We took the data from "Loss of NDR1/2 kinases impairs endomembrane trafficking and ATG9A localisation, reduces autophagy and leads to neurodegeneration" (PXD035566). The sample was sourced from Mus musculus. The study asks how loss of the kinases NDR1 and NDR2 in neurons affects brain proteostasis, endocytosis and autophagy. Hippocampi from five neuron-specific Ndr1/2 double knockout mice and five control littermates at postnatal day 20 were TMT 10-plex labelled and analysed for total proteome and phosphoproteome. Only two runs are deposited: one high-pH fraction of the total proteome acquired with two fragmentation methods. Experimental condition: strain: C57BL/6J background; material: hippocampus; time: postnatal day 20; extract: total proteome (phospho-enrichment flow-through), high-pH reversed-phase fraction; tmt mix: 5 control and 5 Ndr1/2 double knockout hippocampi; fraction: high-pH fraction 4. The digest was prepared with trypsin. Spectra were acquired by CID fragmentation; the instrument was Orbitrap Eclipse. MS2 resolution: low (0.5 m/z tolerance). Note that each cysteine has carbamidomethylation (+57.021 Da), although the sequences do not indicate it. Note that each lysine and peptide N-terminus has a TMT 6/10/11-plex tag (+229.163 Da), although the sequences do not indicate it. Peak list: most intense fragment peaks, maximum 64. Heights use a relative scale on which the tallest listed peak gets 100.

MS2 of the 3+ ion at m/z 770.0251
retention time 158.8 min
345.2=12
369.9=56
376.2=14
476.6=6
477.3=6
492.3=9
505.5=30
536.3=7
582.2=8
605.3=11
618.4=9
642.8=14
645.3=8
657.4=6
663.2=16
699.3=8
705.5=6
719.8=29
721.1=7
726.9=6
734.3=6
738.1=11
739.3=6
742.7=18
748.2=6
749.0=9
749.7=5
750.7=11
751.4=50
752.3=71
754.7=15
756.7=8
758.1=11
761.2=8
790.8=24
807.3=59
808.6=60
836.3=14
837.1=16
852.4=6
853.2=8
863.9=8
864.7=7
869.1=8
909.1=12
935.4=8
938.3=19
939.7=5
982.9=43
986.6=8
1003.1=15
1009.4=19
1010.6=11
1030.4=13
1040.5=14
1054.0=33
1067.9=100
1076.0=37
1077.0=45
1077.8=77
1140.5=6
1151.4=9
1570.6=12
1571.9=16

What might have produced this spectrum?
  DFLSDMAMSEVDRFMER (firm, 99%)

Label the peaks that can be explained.
582.2: y4, 738.1: y5, 369.9: y5 2+, 853.2: y6, 476.6: y7 2+, 751.4: y12 2+, 808.6: y13 2+, 852.4: y14 2+, 909.1: y15 2+, 982.9: y16 2+, 345.2: b1, 492.3: b2, 605.3: b3, 807.3: b5, 938.3: b6, 1009.4: b7, 505.5: b7 2+, 1140.5: b8, 1570.6: b12, 863.9: b13 2+, 1003.1: b15 2+, 1067.9: b16 2+, 836.3: y6-NH3, 935.4: y7-NH3, 1151.4: y9-NH3, 1010.6: b7 iso1